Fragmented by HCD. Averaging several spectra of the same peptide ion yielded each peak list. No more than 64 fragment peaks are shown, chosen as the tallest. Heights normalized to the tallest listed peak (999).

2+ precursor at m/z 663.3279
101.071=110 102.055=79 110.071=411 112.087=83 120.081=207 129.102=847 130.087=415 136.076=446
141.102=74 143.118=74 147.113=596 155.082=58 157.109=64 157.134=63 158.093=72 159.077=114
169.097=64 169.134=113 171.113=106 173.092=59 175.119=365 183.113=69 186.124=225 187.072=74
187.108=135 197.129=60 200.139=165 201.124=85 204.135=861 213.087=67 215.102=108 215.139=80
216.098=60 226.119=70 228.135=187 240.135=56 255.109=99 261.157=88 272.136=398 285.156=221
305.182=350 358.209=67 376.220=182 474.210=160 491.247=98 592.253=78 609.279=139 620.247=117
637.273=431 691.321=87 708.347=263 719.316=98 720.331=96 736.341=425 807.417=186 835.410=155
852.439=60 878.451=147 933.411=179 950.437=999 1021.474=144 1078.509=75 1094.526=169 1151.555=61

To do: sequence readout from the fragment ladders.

The precursor ion at m/z 663.3279 carries charge 2+, so its neutral mass is 1324.641 Da.

Take water plus a proton (19.018) as the start and read the y series from the C-terminus:
y1 147.113: +128.095 = K
y2 204.135: +57.022 = G
y3 305.182: +101.047 = T
y4 376.220: +71.038 = A
y5 491.247: +115.027 = D
y? 852.439: +361.192 = a gap (residues unknown)
Difference between MH+ and the last y ion: 473.21 = a gap (residues unknown)

Beginning at a proton (1.007), read the b ions from the N-terminus:
b2 272.136: +271.129 = a gap that may be D + R (this step gives no order)
b? 474.210: +202.074 = a gap that may be A + M, or C + V, or D + S (this step gives no order)
b? 637.273: +163.063 = Y
b? 736.341: +99.068 = V
b? 835.410: +99.069 = V
b? 950.437: +115.027 = D
b? 1021.474: +71.037 = A
Subtracting water and the last b ion from MH+: 286.16 = a gap (residues unknown)

Partial sequence: [271.129][202.074]YVVDATGK.

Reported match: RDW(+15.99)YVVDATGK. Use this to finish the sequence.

271.129 Da is RD, whose residues add up to 271.128.
202.074 Da is W(+15.99), whose residues add up to 202.074.
Its calculated mass is 1324.641 Da, and the precursor gives 1324.641.

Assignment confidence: 0.99
What each peak is: {"112.087": "imm R-17", "129.102": "y1-18", "130.087": "y1-17", "136.076": "imm Y", "147.113": "y1", "155.082": "internal AT-18", "159.077": "internal TG", "173.092": "internal AT", "186.124": "y2-18", "187.072": "internal DA", "187.108": "y2-17", "204.135": "y2", "215.102": "internal VD", "255.109": "b2-17", "272.136": "b2", "305.182": "y3", "358.209": "y4-18", "376.220": "y4", "474.210": "b3", "491.247": "y5", "609.279": "a4", "620.247": "b4-17", "637.273": "b4", "708.347": "a5", "719.316": "b5-17", "736.341": "b5", "807.417": "a6", "835.410": "b6", "852.439": "y8", "933.411": "b7-17", "950.437": "b7", "1021.474": "b8"}